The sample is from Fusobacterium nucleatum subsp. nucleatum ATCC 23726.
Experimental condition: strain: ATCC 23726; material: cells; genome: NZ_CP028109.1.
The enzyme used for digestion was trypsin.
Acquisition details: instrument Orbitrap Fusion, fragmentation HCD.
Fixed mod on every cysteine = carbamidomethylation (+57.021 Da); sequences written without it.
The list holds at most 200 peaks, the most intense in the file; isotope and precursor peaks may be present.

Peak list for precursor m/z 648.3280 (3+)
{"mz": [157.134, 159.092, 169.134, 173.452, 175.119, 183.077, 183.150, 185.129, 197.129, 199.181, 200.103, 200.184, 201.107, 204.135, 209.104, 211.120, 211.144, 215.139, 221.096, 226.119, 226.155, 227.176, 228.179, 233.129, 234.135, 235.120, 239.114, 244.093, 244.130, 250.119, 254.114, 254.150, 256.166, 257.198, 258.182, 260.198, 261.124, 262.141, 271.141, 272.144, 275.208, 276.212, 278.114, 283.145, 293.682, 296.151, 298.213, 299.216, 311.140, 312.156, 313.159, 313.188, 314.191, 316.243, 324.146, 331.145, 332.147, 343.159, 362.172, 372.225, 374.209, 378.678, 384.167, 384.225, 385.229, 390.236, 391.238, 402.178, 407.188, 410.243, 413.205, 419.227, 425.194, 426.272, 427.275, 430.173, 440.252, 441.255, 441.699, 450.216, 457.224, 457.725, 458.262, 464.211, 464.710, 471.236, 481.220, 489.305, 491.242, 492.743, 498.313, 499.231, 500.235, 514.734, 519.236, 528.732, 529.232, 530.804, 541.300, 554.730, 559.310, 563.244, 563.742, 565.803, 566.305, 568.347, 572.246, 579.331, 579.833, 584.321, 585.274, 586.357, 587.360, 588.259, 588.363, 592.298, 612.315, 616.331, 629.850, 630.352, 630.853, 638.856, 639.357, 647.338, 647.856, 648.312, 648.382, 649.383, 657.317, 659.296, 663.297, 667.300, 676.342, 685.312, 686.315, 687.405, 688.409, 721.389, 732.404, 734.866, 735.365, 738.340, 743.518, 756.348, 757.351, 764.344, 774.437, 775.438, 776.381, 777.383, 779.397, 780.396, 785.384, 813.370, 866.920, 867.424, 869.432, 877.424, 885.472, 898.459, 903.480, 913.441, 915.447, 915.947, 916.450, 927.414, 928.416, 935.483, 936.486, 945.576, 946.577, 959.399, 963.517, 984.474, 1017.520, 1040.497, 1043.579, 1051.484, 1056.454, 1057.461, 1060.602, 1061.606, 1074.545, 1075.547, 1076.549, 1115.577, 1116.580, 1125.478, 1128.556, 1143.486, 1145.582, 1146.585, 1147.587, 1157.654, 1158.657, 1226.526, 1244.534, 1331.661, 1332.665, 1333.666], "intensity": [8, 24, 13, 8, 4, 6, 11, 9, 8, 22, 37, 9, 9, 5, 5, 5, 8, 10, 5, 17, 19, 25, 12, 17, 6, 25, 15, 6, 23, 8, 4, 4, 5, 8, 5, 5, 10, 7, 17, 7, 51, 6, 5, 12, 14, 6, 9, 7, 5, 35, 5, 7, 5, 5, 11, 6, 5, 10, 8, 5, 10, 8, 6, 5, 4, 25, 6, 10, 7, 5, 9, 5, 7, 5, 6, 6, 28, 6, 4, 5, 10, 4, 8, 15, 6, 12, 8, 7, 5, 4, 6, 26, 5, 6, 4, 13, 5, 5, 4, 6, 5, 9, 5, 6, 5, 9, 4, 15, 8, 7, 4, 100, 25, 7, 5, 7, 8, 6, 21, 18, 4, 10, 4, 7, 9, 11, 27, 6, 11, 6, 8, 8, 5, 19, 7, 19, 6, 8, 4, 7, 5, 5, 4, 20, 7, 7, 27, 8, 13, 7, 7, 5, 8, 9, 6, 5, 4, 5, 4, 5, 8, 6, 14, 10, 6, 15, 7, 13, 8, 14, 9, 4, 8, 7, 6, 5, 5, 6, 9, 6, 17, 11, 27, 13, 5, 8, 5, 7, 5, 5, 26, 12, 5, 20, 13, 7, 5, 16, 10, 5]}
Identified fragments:
ion	m/z
y2	275.21
y3	390.24
y4	489.31
y5	586.36
y5++	293.68
y6	687.41
y7	774.44
y8	903.48
y9	1017.52
y10	1074.55
y11	1145.58
y12	1331.66
y13++	734.87
y14++	785.38
y15++	866.92
y16++	915.45
b2	211.14
b3	374.21
b5	612.32
b7	869.43
b9	1040.50
b10++	585.27
y2-H2O	257.20
y2-NH3	258.18
y3-H2O	372.23
y5-H2O	568.35
y8-H2O	885.47
y11-NH3	1128.56
y14-H2O++	776.38
a2	183.15
a5	584.32
internal-PVD	312.16
internal-PYT	362.17
internal-YTH-H2O	384.17
internal-YTH	402.18
internal-TPVD	413.21
internal-THW	425.19
internal-PVDK	440.25
internal-PYTH	499.23
internal-YTHW	588.26
internal-PYTHW	685.31
internal-PYTHWA	756.35
immonium W	159.09
y2 isotope	276.21
internal-PVD isotope	313.16
y3 isotope	391.24
internal-PVDK isotope	441.26
internal-PYTH isotope	500.24
y5 isotope	587.36
y5 2nd isotope	588.36
internal-PYTHW isotope	686.32
y6 isotope	688.41
y13++ isotope	735.37
internal-PYTHWA isotope	757.35
y7 isotope	775.44
y15++ isotope	867.42
y16++ isotope	915.95
y16++ 2nd isotope	916.45
y10 isotope	1075.55
y10 2nd isotope	1076.55
y11 isotope	1146.59
y11 2nd isotope	1147.59
y12 isotope	1332.67
y12 2nd isotope	1333.67
Candidates:
  IPYTHWAGNESTPVDKK, probability 95%
  IPYTHWAGDQSTPVDKK, probability 5%
PTMs: none
Chemical formula: C88H131N23O27
Calculated mass: 1941.9585 Da
Mass error: +1.9 ppm
Share of listed intensity explained: 41%
Cleavages seen: 15 of 16
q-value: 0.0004
Taxon: Fusobacterium nucleatum